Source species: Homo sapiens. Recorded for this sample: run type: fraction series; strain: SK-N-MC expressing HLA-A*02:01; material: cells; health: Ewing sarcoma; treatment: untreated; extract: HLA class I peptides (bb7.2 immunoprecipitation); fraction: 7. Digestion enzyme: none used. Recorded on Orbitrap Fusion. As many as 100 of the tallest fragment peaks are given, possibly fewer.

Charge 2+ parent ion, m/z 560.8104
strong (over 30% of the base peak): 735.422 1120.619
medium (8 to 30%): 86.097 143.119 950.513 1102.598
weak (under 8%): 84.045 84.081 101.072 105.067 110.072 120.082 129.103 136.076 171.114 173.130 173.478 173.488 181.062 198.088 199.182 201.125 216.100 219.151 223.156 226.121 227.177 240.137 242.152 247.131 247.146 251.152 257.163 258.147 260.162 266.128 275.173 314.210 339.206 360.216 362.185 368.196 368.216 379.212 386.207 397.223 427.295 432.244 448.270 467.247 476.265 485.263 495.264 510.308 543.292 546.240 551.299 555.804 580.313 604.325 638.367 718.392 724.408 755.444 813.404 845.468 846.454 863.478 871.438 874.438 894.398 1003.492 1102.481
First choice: GLSQPQLHQL
ID confidence: 0.99
Formula: C49H81N15O15; Theoretical neutral mass: 1119.6037 Da; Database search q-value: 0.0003; Protein match: Protein BTG2 (BTG2, P78543); Location: 86-95; Species: Homo sapiens; Residues the ladder does not order: G1-L2
Ion assignments:
- 84.045: imm. Q-NH3
- 86.097: imm. L/I
- 101.072: imm. Q
- 110.072: imm. H
- 143.119: a2
- 171.114: b2
- 240.137: b3-H2O
- 242.152: y2-H2O
- 258.147: b3
- 260.162: y2
- 339.206: internal-PQL
- 368.196: b4-H2O
- 368.216: y6(2+)
- 379.212: y3-H2O
- 386.207: b4
- 397.223: y3
- 432.244: y7(2+)
- 467.247: y8-NH3(2+)
- 476.265: internal-PQLH
- 495.264: b9(2+)
- 510.308: y4
- 604.325: internal-PQLHQ
- 638.367: y5
- 718.392: y6-NH3
- 724.408: b7
- 735.422: y6
- 846.454: y7-NH3
- 863.478: y7
- 950.513: y8
- 1120.619: precursor